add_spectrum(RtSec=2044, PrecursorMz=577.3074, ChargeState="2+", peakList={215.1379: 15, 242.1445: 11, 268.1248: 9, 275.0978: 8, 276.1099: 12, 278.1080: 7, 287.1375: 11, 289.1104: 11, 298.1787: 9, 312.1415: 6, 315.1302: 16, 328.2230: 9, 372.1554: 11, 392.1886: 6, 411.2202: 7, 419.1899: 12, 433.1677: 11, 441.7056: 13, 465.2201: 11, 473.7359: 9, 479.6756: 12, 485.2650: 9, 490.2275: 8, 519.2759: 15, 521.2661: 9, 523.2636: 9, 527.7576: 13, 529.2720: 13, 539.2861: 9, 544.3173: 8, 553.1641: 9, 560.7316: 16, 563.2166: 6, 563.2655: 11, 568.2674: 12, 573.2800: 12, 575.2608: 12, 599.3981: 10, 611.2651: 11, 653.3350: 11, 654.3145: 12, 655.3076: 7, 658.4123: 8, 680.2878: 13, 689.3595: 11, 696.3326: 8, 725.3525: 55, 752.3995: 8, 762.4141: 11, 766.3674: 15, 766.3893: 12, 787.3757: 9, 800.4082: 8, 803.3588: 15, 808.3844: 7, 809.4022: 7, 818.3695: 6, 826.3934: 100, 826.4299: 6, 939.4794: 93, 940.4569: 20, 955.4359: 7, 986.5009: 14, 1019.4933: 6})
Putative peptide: TILTADQYTK
Assignment confidence: 0.99
Modified residues: none; Elemental formula: C51H84N12O18; Calculated mass: 1152.6027 Da; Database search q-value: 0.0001; Precursor neutral mass: 1152.600 Da; Order not fixed by the main ion series: T1-I2, Y8-K10
Marked peaks: 215.1379 [b2] | 315.1302 [internal ADQ] | 328.2230 [b3] | 411.2202 [y3] | 521.2661 [y4-H2O] | 539.2861 [y4] | 654.3145 [y5] | 725.3525 [y6] | 808.3844 [y7-H2O] | 826.3934 [y7] | 939.4794 [y8]

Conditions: The material is from Flavobacterium johnsoniae. Experimental condition: medium: CYE medium. Protein cleavage by trypsin. Acquisition was done on timsTOF Pro.